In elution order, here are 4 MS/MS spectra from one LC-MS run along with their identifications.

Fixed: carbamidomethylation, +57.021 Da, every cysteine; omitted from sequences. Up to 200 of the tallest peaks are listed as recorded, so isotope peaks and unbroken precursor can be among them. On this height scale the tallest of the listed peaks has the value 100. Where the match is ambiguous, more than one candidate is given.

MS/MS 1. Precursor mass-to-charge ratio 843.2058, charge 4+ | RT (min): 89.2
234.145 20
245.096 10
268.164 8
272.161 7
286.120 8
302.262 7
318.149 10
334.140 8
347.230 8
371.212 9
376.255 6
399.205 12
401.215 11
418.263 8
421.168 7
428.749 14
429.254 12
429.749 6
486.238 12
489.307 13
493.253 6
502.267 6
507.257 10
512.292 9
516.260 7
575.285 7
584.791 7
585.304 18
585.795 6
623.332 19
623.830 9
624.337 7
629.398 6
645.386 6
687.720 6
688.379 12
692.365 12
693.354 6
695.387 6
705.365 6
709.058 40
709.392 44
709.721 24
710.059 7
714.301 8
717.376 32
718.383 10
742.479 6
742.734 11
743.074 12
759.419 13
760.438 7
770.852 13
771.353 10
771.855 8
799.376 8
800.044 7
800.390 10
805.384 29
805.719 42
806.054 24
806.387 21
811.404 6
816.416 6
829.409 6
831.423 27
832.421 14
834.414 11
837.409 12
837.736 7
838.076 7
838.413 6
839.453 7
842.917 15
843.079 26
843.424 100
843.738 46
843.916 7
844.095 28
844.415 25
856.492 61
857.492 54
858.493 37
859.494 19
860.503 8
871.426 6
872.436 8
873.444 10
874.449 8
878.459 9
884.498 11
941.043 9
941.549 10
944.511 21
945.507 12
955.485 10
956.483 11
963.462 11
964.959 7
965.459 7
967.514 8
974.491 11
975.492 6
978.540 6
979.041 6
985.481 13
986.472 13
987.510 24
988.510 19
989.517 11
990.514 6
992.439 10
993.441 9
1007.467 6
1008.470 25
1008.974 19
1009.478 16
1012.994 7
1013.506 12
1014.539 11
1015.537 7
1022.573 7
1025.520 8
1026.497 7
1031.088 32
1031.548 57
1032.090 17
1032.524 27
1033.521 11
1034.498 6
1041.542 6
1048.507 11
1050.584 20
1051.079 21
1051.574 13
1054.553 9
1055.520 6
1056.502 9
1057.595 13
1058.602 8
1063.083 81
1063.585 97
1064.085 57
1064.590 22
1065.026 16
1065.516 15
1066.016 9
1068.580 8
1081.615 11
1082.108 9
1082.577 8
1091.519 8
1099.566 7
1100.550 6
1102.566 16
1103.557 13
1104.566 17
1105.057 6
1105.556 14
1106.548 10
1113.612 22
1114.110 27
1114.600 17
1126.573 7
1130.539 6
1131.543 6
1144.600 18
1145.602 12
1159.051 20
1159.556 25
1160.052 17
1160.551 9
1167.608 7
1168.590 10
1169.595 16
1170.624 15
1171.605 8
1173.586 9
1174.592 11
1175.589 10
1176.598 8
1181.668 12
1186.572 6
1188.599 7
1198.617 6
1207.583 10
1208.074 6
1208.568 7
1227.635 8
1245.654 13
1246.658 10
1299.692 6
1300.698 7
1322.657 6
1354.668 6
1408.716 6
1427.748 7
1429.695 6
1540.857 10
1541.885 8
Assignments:
376.255: y3 +KTK
717.376: y6 +PED
831.423: y7 +N
944.511: y8 +L
1057.595: y9 +L
1299.692: y11 +EL
1427.748: y12 +Q
1540.857: y13 +L
884.498: y15 2+ +QV
941.043: y16 2+ +L
1014.539: y17 2+ +M(ox)
1063.083: y18 2+ +P
709.058: y18 3+
1113.612: y19 2+ +T
742.734: y19 3+
575.285: b5
688.379: b6 +I
759.419: b7 +A
816.416: b8 +G
873.444: b9 +G
974.491: b10 +T
516.260: b11 2+ +G
1144.600: b12 +I
1245.654: b13 +T
623.332: b13 2+
1041.542: b29 3+
1031.088: y18-CH4SO 2+
1054.553: y18-NH3 2+
1081.615: y19-CH4SO 2+
956.483: b10-H2O
1013.506: b11-H2O
507.257: b11-H2O 2+
1126.573: b12-H2O
1227.635: b13-H2O
272.161: internal-TGI
318.149: internal-IGM(ox)
486.238: internal-PM(ox)LQ
585.304: internal-PM(ox)LQV
623.830: b13 2+ iso1
624.337: b13 2+ iso2
709.392: y18 3+ iso1
709.721: y18 3+ iso2
710.059: y18 3+ iso3
718.383: y6 iso1
743.074: y19 3+ iso1
832.421: y7 iso1
874.449: b9 iso1
941.549: y16 2+ iso1
945.507: y8 iso1
975.492: b10 iso1
1058.602: y9 iso1
1063.585: y18 2+ iso1
1064.085: y18 2+ iso2
1064.590: y18 2+ iso3
1082.108: y19-CH4SO 2+ iso1
1114.110: y19 2+ iso1
1145.602: b12 iso1
1246.658: b13 iso1
1300.698: y11 iso1
Candidate: KEIGM(ox)IAGGTGITPM(ox)LQVLQELLLNPEDKTK
Confidence: confident
Other contenders: none
PTMs: oxidation on M5 and oxidation on M15; Molecular formula: C147H253N37O48S2; Monoisotopic mass: 3368.7935 Da

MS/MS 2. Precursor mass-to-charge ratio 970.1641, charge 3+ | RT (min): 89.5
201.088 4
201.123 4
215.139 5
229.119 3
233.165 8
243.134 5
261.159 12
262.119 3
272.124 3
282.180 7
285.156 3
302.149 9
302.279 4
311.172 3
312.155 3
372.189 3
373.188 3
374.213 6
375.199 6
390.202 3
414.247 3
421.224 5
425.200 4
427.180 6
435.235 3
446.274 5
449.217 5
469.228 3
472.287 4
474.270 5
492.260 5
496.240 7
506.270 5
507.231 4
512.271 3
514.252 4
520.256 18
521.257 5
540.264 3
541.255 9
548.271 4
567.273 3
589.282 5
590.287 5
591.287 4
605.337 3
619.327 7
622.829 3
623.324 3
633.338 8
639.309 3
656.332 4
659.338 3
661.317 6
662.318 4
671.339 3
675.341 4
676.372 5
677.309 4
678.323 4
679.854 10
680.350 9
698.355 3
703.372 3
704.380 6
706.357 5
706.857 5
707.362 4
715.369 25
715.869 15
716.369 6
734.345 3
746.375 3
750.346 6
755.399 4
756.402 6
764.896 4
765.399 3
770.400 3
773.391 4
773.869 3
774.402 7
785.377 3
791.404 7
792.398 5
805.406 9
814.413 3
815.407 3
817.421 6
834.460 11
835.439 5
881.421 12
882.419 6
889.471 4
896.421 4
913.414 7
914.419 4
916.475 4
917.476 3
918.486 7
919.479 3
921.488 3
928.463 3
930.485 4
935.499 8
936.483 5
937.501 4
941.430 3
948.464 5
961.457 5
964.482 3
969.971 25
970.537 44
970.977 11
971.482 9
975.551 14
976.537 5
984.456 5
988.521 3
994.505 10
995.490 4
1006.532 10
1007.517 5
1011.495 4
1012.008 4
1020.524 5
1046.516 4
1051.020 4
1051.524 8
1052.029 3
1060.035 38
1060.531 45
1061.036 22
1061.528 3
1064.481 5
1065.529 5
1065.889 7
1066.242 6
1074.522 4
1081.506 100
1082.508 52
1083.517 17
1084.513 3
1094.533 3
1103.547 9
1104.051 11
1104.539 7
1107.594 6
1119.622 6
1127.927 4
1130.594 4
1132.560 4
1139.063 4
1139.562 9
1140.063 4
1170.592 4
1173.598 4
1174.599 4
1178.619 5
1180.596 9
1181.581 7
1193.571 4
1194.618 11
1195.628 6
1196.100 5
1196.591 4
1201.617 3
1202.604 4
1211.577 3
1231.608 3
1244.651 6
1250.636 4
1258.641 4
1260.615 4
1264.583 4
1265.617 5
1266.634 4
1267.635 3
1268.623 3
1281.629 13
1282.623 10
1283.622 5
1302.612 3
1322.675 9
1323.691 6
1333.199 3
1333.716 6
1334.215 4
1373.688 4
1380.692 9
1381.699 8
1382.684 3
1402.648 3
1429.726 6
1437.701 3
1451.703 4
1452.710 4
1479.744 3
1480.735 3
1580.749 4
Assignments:
374.213: y3 +AQR
302.149: y5 2+ +ND
750.346: y6 +F
913.414: y7 +Y
984.456: y8 +A
1081.506: y9 +P
541.255: y9 2+
1180.596: y10 +V
1281.629: y11 +T
1380.692: y12 +V
1479.744: y13 +V
243.134: b2 +EI
514.252: b5 +AEA
661.317: b6 +F
774.402: b7 +L
1173.598: b11
1244.651: b12 +A
622.829: b12 2+
679.854: b13 2+ +N
1429.726: b14 +A
715.369: b14 2+
764.896: b15 2+ +V
1064.481: y9-NH3
1264.583: y11-NH3
425.200: b4-H2O
496.240: b5-H2O
756.402: b7-H2O
671.339: b13-NH3 2+
706.357: b14-H2O 2+
1201.617: b23-H2O 2+
215.139: a2
964.482: parent-NH3 3+
272.124: internal-AEA
285.156: internal-VAN
446.274: internal-FLGK
662.318: b6 iso1
680.350: b13 2+ iso1
706.857: b14-H2O 2+ iso1
707.362: b14-H2O 2+ iso2
715.869: b14 2+ iso1
716.369: b14 2+ iso2
765.399: b15 2+ iso1
914.419: y7 iso1
1082.508: y9 iso1
1083.517: y9 iso2
1084.513: y9 iso3
1174.599: b11 iso1
1282.623: y11 iso1
1283.622: y11 iso2
1381.699: y12 iso1
1480.735: y13 iso1
Candidate: EIAEAFLGKDVANAVVTVPAYFNDAQR
Confidence: confident
Other contenders: none
PTMs: none; Molecular formula: C131H202N34O41; Monoisotopic mass: 2907.4767 Da

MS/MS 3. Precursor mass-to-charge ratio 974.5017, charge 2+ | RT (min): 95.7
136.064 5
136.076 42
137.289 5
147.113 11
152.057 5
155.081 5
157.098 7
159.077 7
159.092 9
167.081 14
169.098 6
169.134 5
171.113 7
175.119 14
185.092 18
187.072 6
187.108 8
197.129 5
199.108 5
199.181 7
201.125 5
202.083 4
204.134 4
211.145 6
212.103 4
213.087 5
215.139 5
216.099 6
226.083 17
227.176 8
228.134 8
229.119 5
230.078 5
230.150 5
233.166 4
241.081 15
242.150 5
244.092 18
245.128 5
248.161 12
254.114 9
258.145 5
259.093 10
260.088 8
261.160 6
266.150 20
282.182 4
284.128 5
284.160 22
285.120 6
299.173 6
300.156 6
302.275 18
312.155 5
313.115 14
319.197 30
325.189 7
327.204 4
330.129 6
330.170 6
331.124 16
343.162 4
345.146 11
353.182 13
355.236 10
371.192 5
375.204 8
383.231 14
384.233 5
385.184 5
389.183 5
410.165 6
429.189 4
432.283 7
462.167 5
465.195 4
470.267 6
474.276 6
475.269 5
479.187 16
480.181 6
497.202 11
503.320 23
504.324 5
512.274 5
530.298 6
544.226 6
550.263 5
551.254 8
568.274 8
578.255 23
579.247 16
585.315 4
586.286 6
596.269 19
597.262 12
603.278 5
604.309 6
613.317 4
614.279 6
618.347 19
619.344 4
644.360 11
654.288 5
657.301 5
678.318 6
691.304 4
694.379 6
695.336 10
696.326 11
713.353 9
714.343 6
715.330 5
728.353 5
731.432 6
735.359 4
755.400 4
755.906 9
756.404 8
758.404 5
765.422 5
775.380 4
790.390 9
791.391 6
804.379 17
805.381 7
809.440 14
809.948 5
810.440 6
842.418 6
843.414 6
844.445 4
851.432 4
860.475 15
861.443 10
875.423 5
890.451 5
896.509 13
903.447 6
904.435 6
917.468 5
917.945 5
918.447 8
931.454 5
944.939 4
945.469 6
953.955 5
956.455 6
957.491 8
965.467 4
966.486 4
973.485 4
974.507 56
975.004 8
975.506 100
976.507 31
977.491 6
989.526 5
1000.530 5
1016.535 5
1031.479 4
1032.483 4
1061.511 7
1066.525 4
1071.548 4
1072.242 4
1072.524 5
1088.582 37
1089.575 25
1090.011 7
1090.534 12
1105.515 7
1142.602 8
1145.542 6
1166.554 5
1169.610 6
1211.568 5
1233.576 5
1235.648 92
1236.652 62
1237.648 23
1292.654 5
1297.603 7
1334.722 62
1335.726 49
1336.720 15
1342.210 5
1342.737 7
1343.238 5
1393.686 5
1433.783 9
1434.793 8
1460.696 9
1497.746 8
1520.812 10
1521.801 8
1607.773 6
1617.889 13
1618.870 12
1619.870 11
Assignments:
147.113: y1 +K
248.161: y2 +T
319.197: y3 +A
432.283: y4 +I
503.320: y5 +A
618.347: y6 +D
731.432: y7 +I
860.475: y8 +E
1088.582: y10 +ID
1235.648: y11 +F
1334.722: y12 +V
1433.783: y13 +V
1520.812: y14 +S
1617.889: y15 +P
809.440: y15 2+
244.092: b2 +EN
331.124: b3 +S
614.279: b6 +PSV
713.353: b7 +V
230.150: y2-H2O
957.491: y9-H2O
1071.548: y10-NH3
844.445: y16-NH3 2+
226.083: b2-H2O
313.115: b3-H2O
410.165: b4-H2O
497.202: b5-H2O
596.269: b6-H2O
695.336: b7-H2O
696.326: b7-NH3
842.418: b8-H2O
216.099: a2
586.286: a6
974.507: parent 2+
157.098: internal-SP-CO
159.077: internal-DA-CO
167.081: internal-SP-H2O
169.098: internal-SV-H2O
185.092: internal-SP
187.072: internal-DA
187.108: internal-SV
201.125: internal-ID-CO
202.083: internal-NS
229.119: internal-ID
233.166: internal-FI-CO
261.160: internal-FI
266.150: internal-PSV-H2O
284.160: internal-PSV
300.156: internal-IDA
371.192: internal-SPSV
383.231: internal-PSVV
530.298: internal-PSVVF
384.233: internal-PSVV iso1
504.324: y5 iso1
809.948: y15 2+ iso1
843.414: b8-H2O iso1
975.004: parent 2+ iso1
1236.652: y11 iso1
1237.648: y11 iso2
1335.726: y12 iso1
1336.720: y12 iso2
1434.793: y13 iso1
Candidate: ENSPSVVFIDEIDAIATK
Confidence: confident
Other contenders: none
PTMs: none; Molecular formula: C86H138N20O31; Monoisotopic mass: 1946.9837 Da

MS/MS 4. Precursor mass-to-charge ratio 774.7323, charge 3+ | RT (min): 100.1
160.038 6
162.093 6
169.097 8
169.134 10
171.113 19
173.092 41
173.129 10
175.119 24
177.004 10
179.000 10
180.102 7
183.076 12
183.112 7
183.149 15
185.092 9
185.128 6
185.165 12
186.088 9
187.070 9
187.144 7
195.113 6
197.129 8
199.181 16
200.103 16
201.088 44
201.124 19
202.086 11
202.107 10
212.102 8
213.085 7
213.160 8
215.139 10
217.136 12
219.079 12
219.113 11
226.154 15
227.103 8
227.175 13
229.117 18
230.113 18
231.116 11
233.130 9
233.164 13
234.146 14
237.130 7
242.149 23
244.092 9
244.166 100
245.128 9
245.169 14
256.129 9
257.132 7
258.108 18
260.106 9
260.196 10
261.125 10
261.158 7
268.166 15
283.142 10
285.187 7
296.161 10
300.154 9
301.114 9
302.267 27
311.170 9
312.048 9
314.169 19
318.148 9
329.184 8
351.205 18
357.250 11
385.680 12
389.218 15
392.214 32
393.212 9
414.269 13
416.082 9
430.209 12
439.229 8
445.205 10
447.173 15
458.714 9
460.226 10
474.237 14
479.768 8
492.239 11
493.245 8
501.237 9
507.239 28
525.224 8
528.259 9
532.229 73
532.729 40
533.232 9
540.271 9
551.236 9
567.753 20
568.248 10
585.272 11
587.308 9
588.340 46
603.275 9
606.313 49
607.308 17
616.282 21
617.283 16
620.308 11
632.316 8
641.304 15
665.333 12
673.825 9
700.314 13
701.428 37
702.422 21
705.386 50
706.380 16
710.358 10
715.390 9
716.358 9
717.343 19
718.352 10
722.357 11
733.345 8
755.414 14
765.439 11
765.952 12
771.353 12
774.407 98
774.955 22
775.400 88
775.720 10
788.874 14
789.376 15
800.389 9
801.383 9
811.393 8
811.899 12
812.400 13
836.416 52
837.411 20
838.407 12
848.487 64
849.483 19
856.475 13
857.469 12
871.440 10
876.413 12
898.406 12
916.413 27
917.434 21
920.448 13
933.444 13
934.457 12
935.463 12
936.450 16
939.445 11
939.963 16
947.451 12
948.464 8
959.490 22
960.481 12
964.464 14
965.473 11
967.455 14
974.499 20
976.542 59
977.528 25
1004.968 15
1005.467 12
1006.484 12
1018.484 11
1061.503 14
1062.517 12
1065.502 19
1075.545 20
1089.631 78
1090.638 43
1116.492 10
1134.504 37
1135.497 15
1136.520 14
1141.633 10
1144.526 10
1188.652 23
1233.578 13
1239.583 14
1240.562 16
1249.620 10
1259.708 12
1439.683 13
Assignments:
244.166: y2 +PK
357.250: y3 +L
414.269: y4 +G
588.340: y6 +SS
701.428: y7 +I
848.487: y8 +F
976.542: y9 +Q
1089.631: y10 +L
171.113: b2 +VA
430.209: b4 +MQ
616.282: b6 +DA
916.413: b9 +TAQ
1134.504: b11 +M(ox)A
1233.578: b12 +V
226.154: y2-H2O
242.149: y5-H2O 2+
479.768: y9-H2O 2+
898.406: b9-H2O
1116.492: b11-H2O
268.166: internal-GLP
318.148: internal-M(ox)AV
389.218: internal-LQF
245.169: y2 iso1
617.283: b6 iso1
849.483: y8 iso1
1090.638: y10 iso1
Candidate: VAMQDATAQM(ox)AVLQFISSGLPK
Confidence: confident
Other contenders: none
PTMs: oxidation on M10; Molecular formula: C101H168N26O32S2; Monoisotopic mass: 2321.1759 Da

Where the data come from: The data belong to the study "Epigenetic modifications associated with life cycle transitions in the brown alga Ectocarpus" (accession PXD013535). The sample under study is from Ectocarpus siliculosus. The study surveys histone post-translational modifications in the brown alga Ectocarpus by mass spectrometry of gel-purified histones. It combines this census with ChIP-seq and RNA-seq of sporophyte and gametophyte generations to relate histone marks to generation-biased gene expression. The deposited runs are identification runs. Experimental condition: strain: Ec32; material: histones from isolated nuclei; extract: acid-extracted histones, SDS-PAGE gel band, protease digest. For digestion, trypsin was used. The mass spectrometer used was Q Exactive HF-X, with HCD as the fragmentation method.